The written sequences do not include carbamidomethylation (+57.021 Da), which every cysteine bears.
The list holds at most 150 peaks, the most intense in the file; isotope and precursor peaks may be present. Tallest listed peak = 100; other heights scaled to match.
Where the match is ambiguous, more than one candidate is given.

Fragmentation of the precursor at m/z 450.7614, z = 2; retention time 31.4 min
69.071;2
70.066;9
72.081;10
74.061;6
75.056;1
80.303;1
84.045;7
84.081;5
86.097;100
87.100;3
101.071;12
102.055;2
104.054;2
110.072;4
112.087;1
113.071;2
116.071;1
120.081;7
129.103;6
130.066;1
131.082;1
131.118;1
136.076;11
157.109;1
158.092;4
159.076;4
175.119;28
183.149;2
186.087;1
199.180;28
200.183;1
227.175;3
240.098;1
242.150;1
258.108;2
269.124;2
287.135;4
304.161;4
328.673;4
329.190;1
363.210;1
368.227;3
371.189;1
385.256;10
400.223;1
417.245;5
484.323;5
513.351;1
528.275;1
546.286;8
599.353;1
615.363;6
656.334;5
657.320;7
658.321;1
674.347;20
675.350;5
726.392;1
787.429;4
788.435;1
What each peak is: 175.119 [y1], 304.161 [y2], 417.245 [y3], 546.286 [y4], 674.347 [y5], 787.429 [y6], 227.175 [b2], 157.109 [y1-H2O], 158.092 [y1-NH3], 287.135 [y2-NH3], 528.275 [y4-H2O], 656.334 [y5-H2O], 657.320 [y5-NH3], 328.673 [y5-H2O^2+], 199.180 [a2], 240.098 [internal-QE-H2O], 242.150 [internal-IQ], 258.108 [internal-QE], 371.189 [internal-IQE], 84.045 [imm(E-H2O)], 86.097 [imm(L/I)], 101.071 [imm(Q)], 102.055 [imm(E)], 112.087 [imm(R-NH3)], 87.100 [imm(L/I) 13C], 200.183 [a2 13C], 658.321 [y5-NH3 13C], 675.350 [y5 13C], 788.435 [y6 13C]
Sequences that fit:
1. IIQELER, confident
Monoisotopic mass: 899.5076 Da
Precursor mass error: +0.7 ppm
Matched intensity: 71%
Bond coverage: 6 of 6
Precursor neutral mass: 899.508 Da

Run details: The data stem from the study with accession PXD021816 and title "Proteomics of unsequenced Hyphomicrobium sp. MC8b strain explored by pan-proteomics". Biological source: Hyphomicrobium sp. MC8b. For digestion, trypsin was used. MS/MS acquired on Q Exactive HF.